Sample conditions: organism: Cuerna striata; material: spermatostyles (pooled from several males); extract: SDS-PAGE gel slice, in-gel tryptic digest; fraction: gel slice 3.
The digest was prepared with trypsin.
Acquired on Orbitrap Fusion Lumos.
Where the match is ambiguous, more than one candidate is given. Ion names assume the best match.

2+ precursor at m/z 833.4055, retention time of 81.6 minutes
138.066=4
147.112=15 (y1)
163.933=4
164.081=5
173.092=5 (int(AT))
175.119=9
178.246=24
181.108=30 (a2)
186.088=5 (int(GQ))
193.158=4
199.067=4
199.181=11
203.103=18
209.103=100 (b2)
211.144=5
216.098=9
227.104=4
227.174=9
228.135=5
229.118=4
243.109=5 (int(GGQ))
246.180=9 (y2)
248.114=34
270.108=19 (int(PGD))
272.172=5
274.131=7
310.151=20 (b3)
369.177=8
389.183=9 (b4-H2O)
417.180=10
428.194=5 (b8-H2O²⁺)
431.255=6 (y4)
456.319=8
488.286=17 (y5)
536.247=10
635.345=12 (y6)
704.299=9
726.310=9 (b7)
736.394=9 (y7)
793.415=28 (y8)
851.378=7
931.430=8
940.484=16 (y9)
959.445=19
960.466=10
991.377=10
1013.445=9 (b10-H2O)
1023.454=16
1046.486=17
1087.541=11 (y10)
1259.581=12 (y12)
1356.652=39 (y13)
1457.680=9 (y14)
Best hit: HATPGDFFGTFGGQVK [almost certain, 99%]
Molecular formula: C77H108N20O22
Bond coverage: 12 of 15
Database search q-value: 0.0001
Neutral mass: 1664.796 Da
Residues whose order the peaks leave open: H1-A2, G5-D6, G13-Q14